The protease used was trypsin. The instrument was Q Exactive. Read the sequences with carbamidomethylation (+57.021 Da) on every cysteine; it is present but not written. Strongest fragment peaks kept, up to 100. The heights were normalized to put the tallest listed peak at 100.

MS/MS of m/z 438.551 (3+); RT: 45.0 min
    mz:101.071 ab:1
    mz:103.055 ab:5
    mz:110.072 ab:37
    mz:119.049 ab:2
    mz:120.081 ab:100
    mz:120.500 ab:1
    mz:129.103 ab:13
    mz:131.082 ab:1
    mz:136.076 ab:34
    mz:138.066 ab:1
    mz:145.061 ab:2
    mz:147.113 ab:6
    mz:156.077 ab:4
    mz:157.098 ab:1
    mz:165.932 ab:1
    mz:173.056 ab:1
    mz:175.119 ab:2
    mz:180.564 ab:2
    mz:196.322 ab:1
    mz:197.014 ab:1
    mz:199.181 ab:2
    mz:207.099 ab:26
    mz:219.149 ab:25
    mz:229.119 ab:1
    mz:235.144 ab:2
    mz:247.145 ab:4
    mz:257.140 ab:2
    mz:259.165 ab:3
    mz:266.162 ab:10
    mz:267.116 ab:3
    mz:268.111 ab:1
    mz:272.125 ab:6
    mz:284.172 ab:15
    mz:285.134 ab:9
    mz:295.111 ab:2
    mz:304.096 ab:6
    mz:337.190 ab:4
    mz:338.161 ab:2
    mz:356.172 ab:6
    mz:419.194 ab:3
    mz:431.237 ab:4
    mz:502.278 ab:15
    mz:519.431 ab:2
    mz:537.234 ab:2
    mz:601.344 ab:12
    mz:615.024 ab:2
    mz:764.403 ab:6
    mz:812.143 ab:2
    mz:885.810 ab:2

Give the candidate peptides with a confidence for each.
  FVGDMYVAFHK (confidence 99%)

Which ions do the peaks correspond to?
{"y1+": 147.113, "y2+": 284.172, "y3+": 431.237, "y4+": 502.278, "y5+": 601.344, "y6+": 764.403, "b2+": 247.145, "b4+": 419.194, "y1-H2O+": 129.103, "y2-H2O+": 266.162, "a2+": 219.149, "int. GD-CO": 145.061, "int. VG": 157.098, "int. GD": 173.056, "int. FH-CO": 257.140, "int. MY-CO": 267.116, "int. VGD": 272.125, "int. FH": 285.134, "int. MY": 295.111, "int. GDM": 304.096, "int. AFH": 356.172, "imm. H": 110.072, "imm. F": 120.081, "imm. Y": 136.076}

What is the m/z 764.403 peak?
m/z 764.403: y6+, the last 6 residues (YVAFHK), charge 1+.

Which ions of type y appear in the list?
y1, y2, y3, y4, y5 and y6.

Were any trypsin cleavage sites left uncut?
No.

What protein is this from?
Arginine--tRNA ligase (argS, S6A824, Treponema pedis), residues 202 to 212.